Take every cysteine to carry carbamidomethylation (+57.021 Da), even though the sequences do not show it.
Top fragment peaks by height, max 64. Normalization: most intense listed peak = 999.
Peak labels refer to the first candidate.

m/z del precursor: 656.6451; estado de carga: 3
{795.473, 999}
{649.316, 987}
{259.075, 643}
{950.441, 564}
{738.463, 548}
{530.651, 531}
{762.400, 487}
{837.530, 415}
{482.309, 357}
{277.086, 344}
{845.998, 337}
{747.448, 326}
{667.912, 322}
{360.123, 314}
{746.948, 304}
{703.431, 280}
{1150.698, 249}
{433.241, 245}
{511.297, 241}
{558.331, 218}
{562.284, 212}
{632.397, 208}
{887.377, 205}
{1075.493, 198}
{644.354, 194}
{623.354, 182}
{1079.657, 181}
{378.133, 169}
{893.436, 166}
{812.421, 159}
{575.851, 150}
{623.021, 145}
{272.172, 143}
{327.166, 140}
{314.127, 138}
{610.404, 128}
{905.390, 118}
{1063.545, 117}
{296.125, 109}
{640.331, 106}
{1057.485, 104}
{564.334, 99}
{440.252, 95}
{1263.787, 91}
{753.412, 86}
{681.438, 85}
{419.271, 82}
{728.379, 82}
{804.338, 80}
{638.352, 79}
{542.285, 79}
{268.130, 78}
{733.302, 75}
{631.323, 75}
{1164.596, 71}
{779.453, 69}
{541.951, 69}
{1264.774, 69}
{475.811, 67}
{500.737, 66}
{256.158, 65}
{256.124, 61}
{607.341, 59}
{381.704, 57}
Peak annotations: y6 (649.32); y7 (762.40); y4 (433.24); y5 (562.28); b9-H2O (887.38); b11 (1075.49); y8 (893.44); b9 (905.39); y10 (1063.55); b11-H2O (1057.49); b8 (804.34); b7 (733.30); y11 (1164.60); y7++ (381.70)
Assignment: ALGMEACATLGMLSESQAK
Estimated probability: 90%
Theoretical neutral mass: 1966.9162 Da
Protein match: Biotin synthase (bioB, Q1DCV9)
Observed mass: 1966.913 Da
Order not shown by the fragments: A1-C7, L10-G11, S16-K19
Probably mixed in: EM[Oxidation]TPSAALAEIVGAKPLPR (3+, m/z 656.36): y2 (272.17); b2 (277.09); b3 (378.13); y4 (482.31); y5 (610.40); y6 (681.44); y7 (738.46); y8 (837.53); y10 (1079.66); y11 (1150.70); y12 (1263.79)

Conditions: organism=Myxococcus xanthus DK 1622. Conditions of this sample: strain: DK1622 background; material: cells. The protease here was trypsin. Run on Orbitrap Exploris 480, fragmented with HCD.